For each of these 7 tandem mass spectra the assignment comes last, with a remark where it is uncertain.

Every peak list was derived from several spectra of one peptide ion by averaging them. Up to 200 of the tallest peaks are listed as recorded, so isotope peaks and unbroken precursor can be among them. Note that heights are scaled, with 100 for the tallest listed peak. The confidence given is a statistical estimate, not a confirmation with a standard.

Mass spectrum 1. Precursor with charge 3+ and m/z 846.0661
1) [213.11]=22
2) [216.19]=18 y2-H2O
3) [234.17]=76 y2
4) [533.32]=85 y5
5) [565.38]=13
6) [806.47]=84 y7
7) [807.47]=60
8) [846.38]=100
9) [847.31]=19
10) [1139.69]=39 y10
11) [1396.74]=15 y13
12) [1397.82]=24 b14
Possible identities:
1) IGELSTEGN(deam)HTGSIYAVSWSPDSK (confidence 60%)

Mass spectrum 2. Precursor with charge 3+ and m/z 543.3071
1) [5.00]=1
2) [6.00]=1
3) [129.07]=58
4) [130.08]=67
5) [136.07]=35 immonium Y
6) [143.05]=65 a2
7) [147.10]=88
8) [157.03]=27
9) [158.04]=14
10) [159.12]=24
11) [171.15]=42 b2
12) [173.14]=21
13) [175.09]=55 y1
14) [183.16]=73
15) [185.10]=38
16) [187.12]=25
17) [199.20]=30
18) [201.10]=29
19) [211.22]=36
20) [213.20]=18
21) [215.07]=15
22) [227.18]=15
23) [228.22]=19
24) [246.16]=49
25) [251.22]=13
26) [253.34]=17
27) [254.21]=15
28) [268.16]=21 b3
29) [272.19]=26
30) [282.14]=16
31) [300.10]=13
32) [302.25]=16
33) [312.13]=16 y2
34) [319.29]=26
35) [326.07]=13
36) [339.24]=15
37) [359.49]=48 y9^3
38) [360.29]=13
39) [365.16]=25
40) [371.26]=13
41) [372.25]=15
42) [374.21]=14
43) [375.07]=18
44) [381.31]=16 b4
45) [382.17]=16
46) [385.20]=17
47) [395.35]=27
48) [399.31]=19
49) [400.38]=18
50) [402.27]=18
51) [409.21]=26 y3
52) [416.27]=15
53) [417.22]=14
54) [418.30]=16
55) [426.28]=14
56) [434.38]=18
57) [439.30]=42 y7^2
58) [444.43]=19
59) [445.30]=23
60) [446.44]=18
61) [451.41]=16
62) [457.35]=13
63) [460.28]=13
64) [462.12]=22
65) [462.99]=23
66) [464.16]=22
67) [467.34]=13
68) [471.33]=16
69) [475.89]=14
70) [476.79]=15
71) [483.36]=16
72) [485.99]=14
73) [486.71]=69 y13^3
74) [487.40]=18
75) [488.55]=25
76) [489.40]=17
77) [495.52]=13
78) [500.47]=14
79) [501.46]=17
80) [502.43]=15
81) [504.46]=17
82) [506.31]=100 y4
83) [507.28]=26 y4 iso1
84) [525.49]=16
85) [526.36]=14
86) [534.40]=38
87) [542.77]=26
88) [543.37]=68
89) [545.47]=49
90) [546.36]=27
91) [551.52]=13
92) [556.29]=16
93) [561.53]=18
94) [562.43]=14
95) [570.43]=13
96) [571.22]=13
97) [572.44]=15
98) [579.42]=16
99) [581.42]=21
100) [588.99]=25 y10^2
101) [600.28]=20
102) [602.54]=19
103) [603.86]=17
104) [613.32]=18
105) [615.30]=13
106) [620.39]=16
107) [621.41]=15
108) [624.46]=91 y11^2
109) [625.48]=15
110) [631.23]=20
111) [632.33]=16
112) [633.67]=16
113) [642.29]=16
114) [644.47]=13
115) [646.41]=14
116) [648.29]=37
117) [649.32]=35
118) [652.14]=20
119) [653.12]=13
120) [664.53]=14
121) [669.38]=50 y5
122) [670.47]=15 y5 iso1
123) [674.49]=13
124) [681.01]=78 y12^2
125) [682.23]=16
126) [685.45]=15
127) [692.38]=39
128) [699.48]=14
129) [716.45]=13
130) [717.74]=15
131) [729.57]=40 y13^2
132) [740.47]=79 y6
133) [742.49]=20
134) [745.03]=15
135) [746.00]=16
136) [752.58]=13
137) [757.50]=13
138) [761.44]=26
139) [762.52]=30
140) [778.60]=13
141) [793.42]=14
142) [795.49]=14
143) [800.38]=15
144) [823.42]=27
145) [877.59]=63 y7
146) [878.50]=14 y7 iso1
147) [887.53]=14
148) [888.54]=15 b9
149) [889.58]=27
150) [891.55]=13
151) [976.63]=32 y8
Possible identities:
1) GLPLATVVHAYPPHR (confidence 99%)
Mods: none

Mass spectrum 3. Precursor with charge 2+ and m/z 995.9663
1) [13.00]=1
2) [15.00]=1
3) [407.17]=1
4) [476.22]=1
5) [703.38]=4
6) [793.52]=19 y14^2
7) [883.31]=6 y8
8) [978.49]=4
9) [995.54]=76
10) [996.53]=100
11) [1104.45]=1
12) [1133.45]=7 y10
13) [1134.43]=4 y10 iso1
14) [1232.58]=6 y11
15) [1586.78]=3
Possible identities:
1) GYNAPQQVHITQGDYDGK (confidence 60%)

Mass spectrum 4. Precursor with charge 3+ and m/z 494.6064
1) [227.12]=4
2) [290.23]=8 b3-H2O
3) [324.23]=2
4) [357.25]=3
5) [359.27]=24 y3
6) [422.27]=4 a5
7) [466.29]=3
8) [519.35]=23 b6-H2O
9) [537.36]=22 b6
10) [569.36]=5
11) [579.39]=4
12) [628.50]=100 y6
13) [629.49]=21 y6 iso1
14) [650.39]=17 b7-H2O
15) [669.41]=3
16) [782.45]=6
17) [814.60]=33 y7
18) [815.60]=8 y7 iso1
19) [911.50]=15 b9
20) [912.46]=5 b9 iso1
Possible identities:
1) HVAAASMWGLVALR (confidence 90%)
Mods: none

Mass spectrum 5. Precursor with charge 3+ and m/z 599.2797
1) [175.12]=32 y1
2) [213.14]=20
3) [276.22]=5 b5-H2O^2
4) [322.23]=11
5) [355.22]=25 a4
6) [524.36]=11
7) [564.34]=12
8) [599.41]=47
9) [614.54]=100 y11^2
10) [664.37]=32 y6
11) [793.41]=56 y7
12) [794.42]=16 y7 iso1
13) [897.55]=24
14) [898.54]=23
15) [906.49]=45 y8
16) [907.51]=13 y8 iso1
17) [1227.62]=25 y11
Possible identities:
1) GPDLWPSHLEASESDR (confidence 90%)
Mods: none

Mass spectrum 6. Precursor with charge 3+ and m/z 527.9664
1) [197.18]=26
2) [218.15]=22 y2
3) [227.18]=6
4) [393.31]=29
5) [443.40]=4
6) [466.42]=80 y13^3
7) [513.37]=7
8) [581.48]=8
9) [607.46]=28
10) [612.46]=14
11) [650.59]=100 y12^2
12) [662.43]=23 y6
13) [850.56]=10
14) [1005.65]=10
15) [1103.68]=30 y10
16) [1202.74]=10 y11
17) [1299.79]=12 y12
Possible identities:
1) GKPPVVVDKDESLAK (confidence 90%)
Mods: none

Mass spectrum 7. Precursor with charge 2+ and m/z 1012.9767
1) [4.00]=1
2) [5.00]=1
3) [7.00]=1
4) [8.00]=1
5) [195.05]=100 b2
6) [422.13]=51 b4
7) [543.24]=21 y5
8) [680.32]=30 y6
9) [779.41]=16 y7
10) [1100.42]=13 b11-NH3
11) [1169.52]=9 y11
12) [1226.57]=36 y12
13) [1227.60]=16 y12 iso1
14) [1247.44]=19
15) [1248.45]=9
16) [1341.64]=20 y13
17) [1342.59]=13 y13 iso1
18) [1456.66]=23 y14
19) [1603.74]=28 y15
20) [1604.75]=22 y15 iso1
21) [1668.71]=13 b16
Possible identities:
1) GHNIFDDGGFGEVHADPIK (confidence 99%)
Mods: none

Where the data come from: Source species: Zea mays. These are HCD spectra. Fragment m/z values are accurate only to about 0.5.